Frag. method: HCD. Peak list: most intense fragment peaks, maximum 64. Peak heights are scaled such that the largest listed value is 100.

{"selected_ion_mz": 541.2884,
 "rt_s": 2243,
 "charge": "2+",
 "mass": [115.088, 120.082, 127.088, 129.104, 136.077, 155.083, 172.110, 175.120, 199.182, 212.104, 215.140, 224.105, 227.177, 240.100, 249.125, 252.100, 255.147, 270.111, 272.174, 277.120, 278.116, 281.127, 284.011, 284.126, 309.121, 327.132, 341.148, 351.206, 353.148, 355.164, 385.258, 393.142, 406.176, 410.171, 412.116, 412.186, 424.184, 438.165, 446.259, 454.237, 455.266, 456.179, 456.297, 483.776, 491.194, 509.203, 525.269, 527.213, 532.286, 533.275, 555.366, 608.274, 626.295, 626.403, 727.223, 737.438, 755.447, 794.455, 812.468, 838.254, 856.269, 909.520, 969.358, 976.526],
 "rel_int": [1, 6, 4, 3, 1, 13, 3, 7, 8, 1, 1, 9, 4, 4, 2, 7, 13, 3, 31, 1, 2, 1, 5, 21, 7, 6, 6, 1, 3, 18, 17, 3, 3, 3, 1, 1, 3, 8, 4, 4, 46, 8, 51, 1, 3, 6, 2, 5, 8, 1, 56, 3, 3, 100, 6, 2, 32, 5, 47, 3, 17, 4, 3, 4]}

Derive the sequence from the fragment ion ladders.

The precursor m/z of 541.2884 at charge 2+ translates to a neutral mass of 1080.562 Da.

y series, C-terminal residue first, counted from water plus a proton (19.018):
y1 175.120: +156.102 = R
y2 272.174: +97.054 = P
y3 385.258: +113.084 = L/I
y4 456.297: +71.039 = A
y5 555.366: +99.069 = V
y6 626.403: +71.037 = A
y7 755.447: +129.044 = E
y8 812.468: +57.021 = G
y9 909.520: +97.052 = P
Subtracting the last y ion from MH+: 172.05 = a gap consistent with D + G

b ladder from the N-terminus, baseline proton = 1.007:
b 270.111: +269.104 = an unassigned stretch
b 327.132: +57.021 = G
b 456.179: +129.047 = E
b 527.213: +71.034 = A

These steps get as far as [172.05 Da]PGEAVALPR, leaving the gaps open. Read L as L or I.

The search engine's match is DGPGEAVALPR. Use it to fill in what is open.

172.05: DG, 172.048 by calculation
The peptide's calculated mass is 1080.556 Da.

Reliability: secure, 99%
Peak annotations:
626.40 y6
555.37 y5
456.30 y4
812.47 y8
455.27 y9^2+
755.45 y7
272.17 y2
284.13 internal-PGE
355.16 internal-PGEA
385.26 y3
155.08 internal-GP
255.15 y2-17
438.17 b5-18
532.29 precursor-18^2+
456.18 b5
252.10 b3-18
175.12 y1
309.12 b4-18
327.13 b4
341.15 internal-GPGE
509.20 b6-18
794.46 y8-18
527.21 b6
909.52 y9
127.09 internal-GP-28
454.24 internal-PGEAV
446.26 y9-18^2+
270.11 b3
608.27 b7-18
737.44 y7-18
525.27 internal-PGEAVA
483.78 y10^2+
212.10 internal-GPG